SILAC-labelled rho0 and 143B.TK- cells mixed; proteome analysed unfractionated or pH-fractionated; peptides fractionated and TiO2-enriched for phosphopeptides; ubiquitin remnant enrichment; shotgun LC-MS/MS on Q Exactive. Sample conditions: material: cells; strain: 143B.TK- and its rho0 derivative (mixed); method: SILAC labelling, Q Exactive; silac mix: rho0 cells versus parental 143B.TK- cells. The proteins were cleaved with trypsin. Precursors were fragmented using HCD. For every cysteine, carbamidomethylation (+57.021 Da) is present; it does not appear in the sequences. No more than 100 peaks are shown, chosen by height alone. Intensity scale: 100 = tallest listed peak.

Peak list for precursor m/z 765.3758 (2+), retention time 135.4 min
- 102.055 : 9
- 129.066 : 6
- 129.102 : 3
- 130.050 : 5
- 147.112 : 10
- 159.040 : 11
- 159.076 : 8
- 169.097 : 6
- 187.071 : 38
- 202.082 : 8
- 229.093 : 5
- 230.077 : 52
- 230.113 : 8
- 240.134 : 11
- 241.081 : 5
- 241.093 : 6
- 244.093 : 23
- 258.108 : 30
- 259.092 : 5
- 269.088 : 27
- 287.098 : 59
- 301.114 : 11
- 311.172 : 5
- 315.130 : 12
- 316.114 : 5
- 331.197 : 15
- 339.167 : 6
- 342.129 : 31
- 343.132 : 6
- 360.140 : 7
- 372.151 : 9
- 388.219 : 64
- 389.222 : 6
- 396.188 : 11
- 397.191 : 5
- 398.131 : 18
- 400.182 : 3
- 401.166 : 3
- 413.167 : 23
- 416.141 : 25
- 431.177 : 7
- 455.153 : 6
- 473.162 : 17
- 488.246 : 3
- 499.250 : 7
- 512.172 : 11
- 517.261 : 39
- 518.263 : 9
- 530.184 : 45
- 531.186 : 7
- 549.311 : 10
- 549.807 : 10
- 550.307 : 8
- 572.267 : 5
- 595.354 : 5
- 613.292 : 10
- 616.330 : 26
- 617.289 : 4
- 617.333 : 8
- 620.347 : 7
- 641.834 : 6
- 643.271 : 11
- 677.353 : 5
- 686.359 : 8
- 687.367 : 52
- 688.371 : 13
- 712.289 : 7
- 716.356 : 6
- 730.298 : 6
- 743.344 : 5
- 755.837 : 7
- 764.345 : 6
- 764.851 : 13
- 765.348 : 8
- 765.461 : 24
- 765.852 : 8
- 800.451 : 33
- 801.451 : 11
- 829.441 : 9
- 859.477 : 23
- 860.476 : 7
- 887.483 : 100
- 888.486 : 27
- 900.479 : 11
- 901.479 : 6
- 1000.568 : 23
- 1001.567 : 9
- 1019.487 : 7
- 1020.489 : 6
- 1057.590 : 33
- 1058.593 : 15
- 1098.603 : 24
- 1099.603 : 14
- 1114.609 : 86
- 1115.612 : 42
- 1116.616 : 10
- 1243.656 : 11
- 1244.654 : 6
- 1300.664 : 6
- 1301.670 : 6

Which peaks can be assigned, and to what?
y1 147.112
y3 331.197
y4 388.219
y5 517.261
y6 616.330
y7 687.367
y8 800.451
y9 887.483
y10 1000.568
y11 1057.590
y12 1114.609
y13 1243.656
y14 1300.664
y15++ 686.359
b1 159.040
b2 230.077
b3 287.098
b4 416.141
b5 473.162
b6 530.184
b7 643.271
b8 730.298
y1-H2O 129.102
y5-H2O 499.250
y14-H2O++ 641.834
y15-H2O++ 677.353
b3-H2O 269.088
b4-H2O 398.131
b5-H2O 455.153
b6-H2O 512.172
b8-H2O 712.289
a2 202.082
int AG 129.066
int GE-CO 159.076
int GE 187.071
int GEG 244.093
int AGE 258.108
int GEGG 301.114
int AGEG 315.130
Imm-E 102.055
y4 isotope 389.222
y5 isotope 518.263
b6 isotope 531.186
y6 isotope 617.333
y7 isotope 688.371
y8 isotope 801.451
y9 isotope 888.486
y10 isotope 1001.567
y11 isotope 1058.593
y12 isotope 1115.612
y12 2nd isotope 1116.616
y13 isotope 1244.654
y14 isotope 1301.670

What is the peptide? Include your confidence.
[+43.0058]-DAGEGGLSLAVEGPSK (prob. 99%)